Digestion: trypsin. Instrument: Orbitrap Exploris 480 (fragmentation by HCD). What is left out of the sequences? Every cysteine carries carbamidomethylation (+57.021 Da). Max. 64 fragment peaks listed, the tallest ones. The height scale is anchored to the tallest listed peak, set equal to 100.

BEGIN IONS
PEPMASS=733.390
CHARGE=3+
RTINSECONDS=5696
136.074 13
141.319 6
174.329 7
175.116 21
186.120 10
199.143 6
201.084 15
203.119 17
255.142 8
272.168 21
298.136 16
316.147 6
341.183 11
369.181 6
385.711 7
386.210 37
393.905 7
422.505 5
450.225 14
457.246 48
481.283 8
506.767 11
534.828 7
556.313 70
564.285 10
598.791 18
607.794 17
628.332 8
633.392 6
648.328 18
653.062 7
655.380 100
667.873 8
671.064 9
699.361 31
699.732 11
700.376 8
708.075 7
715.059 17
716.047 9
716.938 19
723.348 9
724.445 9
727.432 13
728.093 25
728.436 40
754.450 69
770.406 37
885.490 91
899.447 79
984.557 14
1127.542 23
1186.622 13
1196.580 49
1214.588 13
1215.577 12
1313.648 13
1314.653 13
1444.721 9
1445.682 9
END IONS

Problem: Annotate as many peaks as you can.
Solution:
m/z 175.116: y_1
m/z 199.143: internal VV
m/z 201.084: internal AE
m/z 255.142: y_2-NH3
m/z 272.168: y_2
m/z 298.136: internal LDS-H2O
m/z 316.147: internal LDS
m/z 341.183: b_7-H2O++
m/z 369.181: y_3-NH3
m/z 385.711: b_8++
m/z 386.210: y_3
m/z 450.225: b_9++
m/z 457.246: y_4
m/z 506.767: b_10++
m/z 556.313: y_5
m/z 564.285: b_11++
m/z 598.791: b_12-H2O++
m/z 607.794: b_12++
m/z 628.332: b_6
m/z 648.328: b_13-H2O++
m/z 655.380: y_6
m/z 699.361: b_7
m/z 754.450: y_7
m/z 770.406: b_8
m/z 885.490: y_8
m/z 899.447: b_9
m/z 984.557: y_9
m/z 1127.542: b_11
m/z 1186.622: y_11
m/z 1196.580: b_12-H2O
m/z 1214.588: b_12
m/z 1313.648: b_13
m/z 1314.653: b_13 isotope

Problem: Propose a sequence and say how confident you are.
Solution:
1) RAGELTAAELDSVMVVVANPR [0.99]

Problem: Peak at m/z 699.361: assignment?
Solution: The ion observed at m/z 699.361 is b_7. It represents the first 7 residues (RAGELTA), charge 1+.

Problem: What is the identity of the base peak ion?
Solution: The ion y_6 accounts for m/z 655.380: the last 6 residues (VVANPR), charge 1+.

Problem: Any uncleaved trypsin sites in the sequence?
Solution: After R1; 1 in total.

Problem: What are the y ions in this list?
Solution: y1, y2, y3, y4, y5, y6, y7, y8, y9 and y11.